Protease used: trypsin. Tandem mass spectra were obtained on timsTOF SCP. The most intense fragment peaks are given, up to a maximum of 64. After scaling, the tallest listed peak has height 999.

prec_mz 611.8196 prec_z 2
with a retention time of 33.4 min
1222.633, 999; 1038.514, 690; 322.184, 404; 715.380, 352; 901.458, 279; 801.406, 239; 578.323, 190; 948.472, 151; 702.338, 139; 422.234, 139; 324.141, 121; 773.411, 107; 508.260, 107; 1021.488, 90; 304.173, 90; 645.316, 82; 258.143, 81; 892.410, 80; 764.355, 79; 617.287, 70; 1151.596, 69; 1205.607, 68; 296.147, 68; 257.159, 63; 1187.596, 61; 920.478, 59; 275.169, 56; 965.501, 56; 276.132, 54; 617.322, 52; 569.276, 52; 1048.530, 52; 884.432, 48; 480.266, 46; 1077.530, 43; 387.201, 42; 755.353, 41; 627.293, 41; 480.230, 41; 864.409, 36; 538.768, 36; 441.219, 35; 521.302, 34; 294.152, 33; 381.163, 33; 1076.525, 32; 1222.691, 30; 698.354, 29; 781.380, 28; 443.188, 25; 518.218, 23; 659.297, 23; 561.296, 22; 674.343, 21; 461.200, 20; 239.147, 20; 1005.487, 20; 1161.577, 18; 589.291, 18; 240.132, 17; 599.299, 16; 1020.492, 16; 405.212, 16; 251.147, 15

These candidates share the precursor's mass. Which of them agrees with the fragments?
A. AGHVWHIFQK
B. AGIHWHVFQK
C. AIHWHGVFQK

Answer: C, AIHWHGVFQK. Matched b and y fragment ions: 7 for A, 9 for B and 16 for C.

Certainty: almost certain, 99%
Fragment ions:
275.169,y2
422.234,y3
521.302,y4
578.323,y5
715.380,y6
901.458,y7
1038.514,y8
1151.596,y9
322.184,b3
508.260,b4
645.316,b5
702.338,b6
801.406,b7
948.472,b8
1076.525,b9
538.768,b9^2
257.159,y2-H2O
258.143,y2-NH3
405.212,y3-NH3
561.296,y5-NH3
698.354,y6-NH3
884.432,y7-NH3
1021.488,y8-NH3
304.173,b3-H2O
480.266,a4
617.322,a5
674.343,a6
773.411,a7
920.478,a8
1048.530,a9
1222.633,parent
251.147,int. IH
276.132,int. FQ
294.152,int. HGV
296.147,int. HW-CO
324.141,int. HW
381.163,int. WHG
441.219,int. HGVF
461.200,int. HWH
480.230,int. WHGV
518.218,int. HWHG
1077.530,b9+i